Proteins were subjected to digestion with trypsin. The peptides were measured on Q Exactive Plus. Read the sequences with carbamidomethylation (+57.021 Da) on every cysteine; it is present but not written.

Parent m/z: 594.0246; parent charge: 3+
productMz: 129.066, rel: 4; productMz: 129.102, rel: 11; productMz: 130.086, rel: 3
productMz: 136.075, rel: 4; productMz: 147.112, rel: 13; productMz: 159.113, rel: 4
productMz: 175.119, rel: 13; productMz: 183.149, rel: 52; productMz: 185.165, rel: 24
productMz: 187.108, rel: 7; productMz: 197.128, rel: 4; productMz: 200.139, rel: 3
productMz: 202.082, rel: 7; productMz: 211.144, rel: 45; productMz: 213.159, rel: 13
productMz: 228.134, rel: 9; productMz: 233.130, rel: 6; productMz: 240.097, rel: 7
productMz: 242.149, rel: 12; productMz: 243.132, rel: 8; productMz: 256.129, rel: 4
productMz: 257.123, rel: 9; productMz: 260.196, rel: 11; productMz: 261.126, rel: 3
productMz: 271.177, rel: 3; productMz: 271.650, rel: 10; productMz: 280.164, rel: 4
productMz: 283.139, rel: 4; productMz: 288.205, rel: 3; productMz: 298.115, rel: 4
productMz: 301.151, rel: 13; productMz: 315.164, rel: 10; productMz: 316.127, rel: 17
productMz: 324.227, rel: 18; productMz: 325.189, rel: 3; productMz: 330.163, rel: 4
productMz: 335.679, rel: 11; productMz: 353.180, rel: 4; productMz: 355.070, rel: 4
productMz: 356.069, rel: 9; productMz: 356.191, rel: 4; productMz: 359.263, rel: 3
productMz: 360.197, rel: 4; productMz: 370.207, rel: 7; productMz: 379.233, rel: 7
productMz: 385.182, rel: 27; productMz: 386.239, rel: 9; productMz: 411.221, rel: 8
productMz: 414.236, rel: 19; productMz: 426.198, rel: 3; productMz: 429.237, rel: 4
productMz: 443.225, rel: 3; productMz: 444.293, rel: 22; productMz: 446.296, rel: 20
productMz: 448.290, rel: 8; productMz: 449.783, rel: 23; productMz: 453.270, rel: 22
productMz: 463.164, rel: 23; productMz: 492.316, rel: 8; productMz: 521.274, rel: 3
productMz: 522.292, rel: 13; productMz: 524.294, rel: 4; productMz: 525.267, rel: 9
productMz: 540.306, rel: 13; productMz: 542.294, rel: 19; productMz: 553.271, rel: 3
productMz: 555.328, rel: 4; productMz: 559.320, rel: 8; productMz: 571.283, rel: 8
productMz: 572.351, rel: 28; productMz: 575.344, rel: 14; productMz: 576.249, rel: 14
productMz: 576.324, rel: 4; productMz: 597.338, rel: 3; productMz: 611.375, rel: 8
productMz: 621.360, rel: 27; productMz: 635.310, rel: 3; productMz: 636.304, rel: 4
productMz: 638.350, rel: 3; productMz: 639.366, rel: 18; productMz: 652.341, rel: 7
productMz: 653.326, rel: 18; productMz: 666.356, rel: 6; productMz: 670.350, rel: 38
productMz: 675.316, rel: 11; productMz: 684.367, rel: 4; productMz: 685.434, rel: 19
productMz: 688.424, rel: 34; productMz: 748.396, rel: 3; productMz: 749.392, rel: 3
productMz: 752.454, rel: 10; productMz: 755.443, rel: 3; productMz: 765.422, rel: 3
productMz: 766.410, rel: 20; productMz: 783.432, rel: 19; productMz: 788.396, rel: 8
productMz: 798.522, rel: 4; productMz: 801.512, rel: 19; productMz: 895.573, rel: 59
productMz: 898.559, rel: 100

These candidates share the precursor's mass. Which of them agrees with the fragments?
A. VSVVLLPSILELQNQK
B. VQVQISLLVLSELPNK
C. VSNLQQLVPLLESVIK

Choice C, VSNLQQLVPLLESVIK.

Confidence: confident, 99%
Peak identities: 147.112: y1+, 260.196: y2+, 359.263: y3+, 446.296: y4+, 575.344: y5+, 688.424: y6+, 801.512: y7+, 898.559: y8+, 449.783: y8++, 187.108: b2+, 301.151: b3+, 414.236: b4+, 542.294: b5+, 670.350: b6+, 783.432: b7+, 129.102: y1-H2O+, 130.086: y1-NH3+, 611.375: y11-NH3++, 283.139: b3-H2O+, 525.267: b5-NH3+, 652.341: b6-H2O+, 653.326: b6-NH3+, 765.422: b7-H2O+, 766.410: b7-NH3+, 159.113: a2+, 386.239: a4+, 755.443: a7+, 315.164: internal SNL, 324.227: internal PLL, 330.163: internal LES, 356.191: internal NLQ, 370.207: internal LQQ, 429.237: internal LESV, 443.225: internal SNLQ, 453.270: internal PLLE, 540.306: internal PLLES, 639.366: internal PLLESV